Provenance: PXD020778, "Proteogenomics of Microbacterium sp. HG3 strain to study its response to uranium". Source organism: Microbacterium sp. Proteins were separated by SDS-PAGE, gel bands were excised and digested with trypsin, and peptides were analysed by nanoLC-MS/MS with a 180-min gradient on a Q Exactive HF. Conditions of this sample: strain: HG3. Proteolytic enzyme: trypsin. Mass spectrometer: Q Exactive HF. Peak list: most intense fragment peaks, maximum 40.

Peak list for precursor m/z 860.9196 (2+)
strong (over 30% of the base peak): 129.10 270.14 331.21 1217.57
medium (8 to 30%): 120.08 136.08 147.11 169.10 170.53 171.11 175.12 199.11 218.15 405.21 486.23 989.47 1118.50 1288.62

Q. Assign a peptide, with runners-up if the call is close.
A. {"TPAYAVEWDADGNIAK": 0.90}

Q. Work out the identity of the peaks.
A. 147.11 y1, 218.15 y2, 989.47 y9, 1118.50 y10, 1217.57 y11, 1288.62 y12, 199.11 b2, 270.14 b3, 129.10 y1-H2O, 486.23 b5-H2O, 171.11 a2, 169.10 internal PA, 405.21 internal AYAV, 136.08 immonium Y

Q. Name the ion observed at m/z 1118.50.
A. Ion y10 is the peak at m/z 1118.50: the last 10 residues (EWDADGNIAK), charge 1+.

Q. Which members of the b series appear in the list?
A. b2 and b3.

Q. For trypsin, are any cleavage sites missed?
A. Zero missed sites.